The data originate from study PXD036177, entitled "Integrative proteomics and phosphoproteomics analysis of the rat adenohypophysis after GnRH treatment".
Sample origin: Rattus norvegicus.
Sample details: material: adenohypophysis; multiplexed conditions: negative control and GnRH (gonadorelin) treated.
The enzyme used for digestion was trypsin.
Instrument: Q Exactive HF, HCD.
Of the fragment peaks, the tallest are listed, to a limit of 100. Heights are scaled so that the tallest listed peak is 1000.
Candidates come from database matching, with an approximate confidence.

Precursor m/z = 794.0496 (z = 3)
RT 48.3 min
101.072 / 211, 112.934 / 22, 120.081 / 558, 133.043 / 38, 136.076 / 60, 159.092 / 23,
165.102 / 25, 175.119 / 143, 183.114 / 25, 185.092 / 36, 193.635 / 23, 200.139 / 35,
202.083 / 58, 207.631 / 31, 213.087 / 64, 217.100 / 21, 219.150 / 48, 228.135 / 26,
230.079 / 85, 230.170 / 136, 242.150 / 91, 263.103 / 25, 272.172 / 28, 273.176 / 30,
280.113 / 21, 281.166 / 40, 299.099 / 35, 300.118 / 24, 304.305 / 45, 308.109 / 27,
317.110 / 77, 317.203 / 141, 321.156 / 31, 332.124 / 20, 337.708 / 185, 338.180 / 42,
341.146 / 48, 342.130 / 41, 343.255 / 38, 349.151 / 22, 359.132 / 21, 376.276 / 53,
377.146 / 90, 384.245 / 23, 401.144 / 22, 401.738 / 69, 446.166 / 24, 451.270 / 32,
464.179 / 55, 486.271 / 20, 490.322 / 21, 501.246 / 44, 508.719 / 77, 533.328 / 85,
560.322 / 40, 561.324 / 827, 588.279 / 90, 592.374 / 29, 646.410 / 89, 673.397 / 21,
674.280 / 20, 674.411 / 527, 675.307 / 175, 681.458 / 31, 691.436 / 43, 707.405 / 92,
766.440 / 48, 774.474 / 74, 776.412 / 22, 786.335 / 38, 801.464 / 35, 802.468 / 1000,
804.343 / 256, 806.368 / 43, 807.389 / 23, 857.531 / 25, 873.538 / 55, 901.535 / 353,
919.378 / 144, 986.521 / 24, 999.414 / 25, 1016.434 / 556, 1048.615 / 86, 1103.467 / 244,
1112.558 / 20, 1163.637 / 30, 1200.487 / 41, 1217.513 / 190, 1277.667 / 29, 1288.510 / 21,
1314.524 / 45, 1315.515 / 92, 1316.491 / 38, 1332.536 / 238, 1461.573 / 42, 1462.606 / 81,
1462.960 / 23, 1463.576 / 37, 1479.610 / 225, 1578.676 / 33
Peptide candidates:
1. [TMT6plex]-SPFLQVFN[Deamidated]NSPDESSYYR (confidence 99%)
Chemical formula: C105[13C]4H155N24[15N]O35; Mass error: +2.0 ppm; Precursor neutral mass: 2379.127 Da
Peak identities: 175.119 = y1; 338.180 = y2; 501.246 = y3; 588.279 = y4; 675.307 = y5; 919.378 = y7; 1016.434 = y8; 508.719 = y8^2; 1103.467 = y9; 1217.513 = y10; 1332.536 = y11; 1479.610 = y12; 1578.676 = y13; 317.203 = b1; 561.324 = b3; 674.411 = b4; 802.468 = b5; 901.535 = b6; 1048.615 = b7; 1163.637 = b8; 1277.667 = b9; 321.156 = y2-NH3; 786.335 = y6-H2O; 999.414 = y8-NH3; 1200.487 = y10-NH3; 1314.524 = y11-H2O; 1315.515 = y11-NH3; 533.328 = a3; 646.410 = a4; 774.474 = a5; 873.538 = a6; 185.092 = internal SP; 200.139 = internal QV-CO; 202.083 = internal NS; 213.087 = internal PD; 228.135 = internal QV; 230.079 = internal N[Deamidated]N; 242.150 = internal LQ; 263.103 = internal FN[Deamidated]; 299.099 = internal N[Deamidated]NS-H2O; 300.118 = internal SPD; 317.110 = internal N[Deamidated]NS; 342.130 = internal PDE; 377.146 = internal FN[Deamidated]N; 464.179 = internal FN[Deamidated]NS; 486.271 = internal PFLQ; 101.072 = imm Q; 120.081 = imm F; 136.076 = imm Y; 230.170 = tag ion